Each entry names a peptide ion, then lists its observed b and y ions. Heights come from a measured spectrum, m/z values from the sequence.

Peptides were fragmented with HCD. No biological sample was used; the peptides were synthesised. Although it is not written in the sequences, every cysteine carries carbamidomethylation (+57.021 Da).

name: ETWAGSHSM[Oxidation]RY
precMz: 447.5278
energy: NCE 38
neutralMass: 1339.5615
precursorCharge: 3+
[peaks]
mz: 182.081, int: 153 (y1)
mz: 231.098, int: 79 (b2)
mz: 338.182, int: 150 (y2)
mz: 355.158, int: 698 (y5(2+))
mz: 398.674, int: 245 (y6(2+))
mz: 427.185, int: 539 (y7(2+))
mz: 462.703, int: 647 (y8(2+))
mz: 485.218, int: 158 (y3)
mz: 572.250, int: 999 (y4)
mz: 709.309, int: 232 (y5)
mz: 796.341, int: 87 (y6)
mz: 853.362, int: 186 (y7)
mz: 924.399, int: 121 (y8)

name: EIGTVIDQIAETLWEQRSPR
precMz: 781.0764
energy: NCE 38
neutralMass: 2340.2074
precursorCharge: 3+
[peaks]
mz: 175.119, int: 390 (y1)
mz: 243.134, int: 147 (b2)
mz: 272.172, int: 79 (y2)
mz: 322.185, int: 75 (y5(2+))
mz: 586.812, int: 192 (y9(2+))
mz: 643.363, int: 122 (y5)
mz: 686.852, int: 153 (y11(2+))
mz: 743.394, int: 266 (y12(2+))
mz: 807.423, int: 855 (y13(2+))
mz: 856.441, int: 59 (b8)
mz: 864.937, int: 604 (y14(2+))
mz: 921.479, int: 999 (y15(2+))
mz: 971.013, int: 326 (y16(2+))
mz: 1021.537, int: 141 (y17(2+))
mz: 1050.048, int: 566 (y18(2+))

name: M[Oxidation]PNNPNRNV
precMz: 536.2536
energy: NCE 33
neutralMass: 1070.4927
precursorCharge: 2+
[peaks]
mz: 118.086, int: 22 (y1)
mz: 232.129, int: 37 (y2)
mz: 245.095, int: 153 (b2)
mz: 300.167, int: 91 (y5(2+))
mz: 357.188, int: 27 (y6(2+))
mz: 359.138, int: 75 (b3)
mz: 388.230, int: 45 (y3)
mz: 420.693, int: 50 (b7(2+))
mz: 462.736, int: 192 (y8(2+))
mz: 473.181, int: 69 (b4)
mz: 477.714, int: 58 (b8(2+))
mz: 502.273, int: 74 (y4)
mz: 599.326, int: 999 (y5)
mz: 713.369, int: 552 (y6)
mz: 827.412, int: 450 (y7)
mz: 924.465, int: 238 (y8)

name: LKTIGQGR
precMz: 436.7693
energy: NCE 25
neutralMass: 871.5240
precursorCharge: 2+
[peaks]
mz: 175.119, int: 258 (y1)
mz: 242.186, int: 327 (b2)
mz: 343.234, int: 38 (b3)
mz: 380.227, int: 300 (y7(2+))
mz: 417.220, int: 157 (y4)
mz: 530.305, int: 198 (y5)
mz: 631.352, int: 999 (y6)

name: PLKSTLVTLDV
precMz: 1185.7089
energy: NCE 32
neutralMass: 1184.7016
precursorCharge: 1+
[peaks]
mz: 211.144, int: 640 (b2)
mz: 339.239, int: 999 (b3)
mz: 426.271, int: 382 (b4)
mz: 527.319, int: 181 (b5)
mz: 640.403, int: 840 (b6)
mz: 739.471, int: 754 (b7)

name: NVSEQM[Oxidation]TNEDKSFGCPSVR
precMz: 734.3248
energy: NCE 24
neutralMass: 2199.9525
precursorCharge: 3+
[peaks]
mz: 175.119, int: 13 (y1)
mz: 214.119, int: 227 (b2)
mz: 301.151, int: 23 (b3)
mz: 430.193, int: 6 (b4)
mz: 458.272, int: 39 (y4)
mz: 519.263, int: 5 (y9(2+))
mz: 558.252, int: 5 (b5)
mz: 576.777, int: 17 (y10(2+))
mz: 618.303, int: 6 (y5)
mz: 641.298, int: 19 (y11(2+))
mz: 675.324, int: 67 (y6)
mz: 690.291, int: 12 (b12(2+))
mz: 698.320, int: 33 (y12(2+))
mz: 705.287, int: 7 (b6)
mz: 748.844, int: 57 (y13(2+))
mz: 806.335, int: 5 (b7)
mz: 822.361, int: 64 (y14(2+))
mz: 886.391, int: 89 (y15(2+))
mz: 909.425, int: 34 (y8)
mz: 950.912, int: 117 (y16(2+))
mz: 994.428, int: 999 (y17(2+))
mz: 1037.520, int: 7 (y9)
mz: 1152.547, int: 11 (y10)
mz: 1164.447, int: 4 (b10)
mz: 1395.632, int: 4 (y12)

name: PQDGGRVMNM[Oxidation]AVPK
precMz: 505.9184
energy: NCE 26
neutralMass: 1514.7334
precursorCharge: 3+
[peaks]
mz: 147.113, int: 93 (y1)
mz: 226.119, int: 289 (b2)
mz: 244.166, int: 999 (y2)
mz: 341.146, int: 73 (b3)
mz: 343.234, int: 26 (y3)
mz: 414.271, int: 7 (y4)
mz: 421.203, int: 12 (b8(2+))
mz: 478.224, int: 67 (b9(2+))
mz: 551.742, int: 220 (b10(2+))
mz: 587.261, int: 632 (b11(2+))
mz: 588.305, int: 163 (y11(2+))
mz: 636.795, int: 292 (b12(2+))
mz: 645.818, int: 739 (y12(2+))
mz: 675.349, int: 11 (y6)
mz: 709.848, int: 577 (y13(2+))
mz: 710.358, int: 413 (b7)
mz: 841.398, int: 13 (b8)
mz: 955.441, int: 8 (b9)
mz: 1173.514, int: 37 (b11)

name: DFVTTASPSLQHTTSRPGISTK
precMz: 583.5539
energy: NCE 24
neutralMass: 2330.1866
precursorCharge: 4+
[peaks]
mz: 147.113, int: 174 (y1)
mz: 263.103, int: 903 (b2)
mz: 362.171, int: 245 (b3)
mz: 463.219, int: 70 (b4)
mz: 537.293, int: 567 (y15(3+))
mz: 566.304, int: 575 (y16(3+))
mz: 589.983, int: 417 (y17(3+))
mz: 602.351, int: 130 (y6)
mz: 623.666, int: 311 (y18(3+))
mz: 657.348, int: 999 (y19(3+))
mz: 690.371, int: 171 (y20(3+))
mz: 756.910, int: 90 (y14(2+))
mz: 805.436, int: 854 (y15(2+))
mz: 848.952, int: 456 (y16(2+))
mz: 884.471, int: 652 (y17(2+))
mz: 934.995, int: 299 (y18(2+))
mz: 985.519, int: 36 (y19(2+))

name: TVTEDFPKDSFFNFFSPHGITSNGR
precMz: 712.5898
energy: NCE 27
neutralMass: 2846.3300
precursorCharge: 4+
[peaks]
mz: 175.119, int: 8 (y1)
mz: 201.123, int: 301 (b2)
mz: 302.171, int: 31 (b3)
mz: 421.217, int: 50 (y8(2+))
mz: 431.214, int: 10 (b4)
mz: 433.215, int: 12 (y4)
mz: 440.555, int: 7 (y12(3+))
mz: 469.744, int: 110 (y9(2+))
mz: 513.260, int: 54 (y10(2+))
mz: 527.592, int: 9 (y14(3+))
mz: 534.263, int: 32 (y5)
mz: 546.241, int: 11 (b5)
mz: 560.761, int: 5 (b10(2+))
mz: 586.794, int: 92 (y11(2+))
mz: 647.347, int: 14 (y6)
mz: 660.328, int: 86 (y12(2+))
mz: 686.666, int: 8 (y18(3+))
mz: 704.369, int: 84 (y7)
mz: 717.350, int: 121 (y13(2+))
mz: 719.017, int: 114 (y19(3+))
mz: 768.039, int: 68 (y20(3+))
mz: 790.884, int: 67 (y14(2+))
mz: 806.382, int: 112 (y21(3+))
mz: 838.386, int: 11 (b14(2+))
mz: 841.427, int: 21 (y8)
mz: 849.396, int: 109 (y22(3+))
mz: 864.418, int: 15 (y15(2+))
mz: 883.079, int: 999 (y23(3+))
mz: 907.934, int: 19 (y16(2+))
mz: 916.101, int: 25 (y24(3+))
mz: 938.480, int: 67 (y9)
mz: 965.448, int: 22 (y17(2+))
mz: 1025.512, int: 43 (y10)
mz: 1029.495, int: 11 (y18(2+))
mz: 1078.021, int: 37 (y19(2+))
mz: 1120.516, int: 7 (b10)
mz: 1172.581, int: 15 (y11)
mz: 1267.584, int: 16 (b11)

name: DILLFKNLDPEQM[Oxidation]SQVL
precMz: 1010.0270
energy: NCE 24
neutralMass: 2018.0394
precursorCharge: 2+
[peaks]
mz: 132.102, int: 25 (y1)
mz: 229.118, int: 98 (b2)
mz: 231.170, int: 54 (y2)
mz: 342.202, int: 320 (b3)
mz: 359.229, int: 39 (y3)
mz: 446.261, int: 28 (y4)
mz: 455.286, int: 204 (b4)
mz: 593.296, int: 60 (y5)
mz: 602.355, int: 140 (b5)
mz: 713.882, int: 17 (b12(2+))
mz: 721.355, int: 77 (y6)
mz: 730.450, int: 46 (b6)
mz: 782.887, int: 21 (y13(2+))
mz: 787.400, int: 139 (b13(2+))
mz: 830.916, int: 48 (b14(2+))
mz: 839.429, int: 129 (y14(2+))
mz: 844.493, int: 87 (b7)
mz: 894.945, int: 151 (b15(2+))
mz: 895.971, int: 44 (y15(2+))
mz: 944.480, int: 733 (b16(2+))
mz: 947.450, int: 599 (y8)
mz: 957.577, int: 341 (b8)
mz: 1062.477, int: 153 (y9)
mz: 1072.604, int: 999 (b9)
mz: 1289.604, int: 39 (y11)
mz: 1298.699, int: 71 (b11)
mz: 1417.699, int: 23 (y12)
mz: 1426.758, int: 42 (b12)
mz: 1573.793, int: 14 (b13)

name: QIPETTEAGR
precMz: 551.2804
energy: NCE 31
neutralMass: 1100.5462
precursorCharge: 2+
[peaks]
mz: 175.119, int: 10 (y1)
mz: 232.140, int: 4 (y2)
mz: 242.150, int: 95 (b2)
mz: 303.178, int: 26 (y3)
mz: 430.709, int: 461 (y8(2+))
mz: 432.220, int: 13 (y4)
mz: 487.251, int: 4 (y9(2+))
mz: 533.268, int: 49 (y5)
mz: 634.315, int: 156 (y6)
mz: 763.358, int: 70 (y7)
mz: 860.411, int: 999 (y8)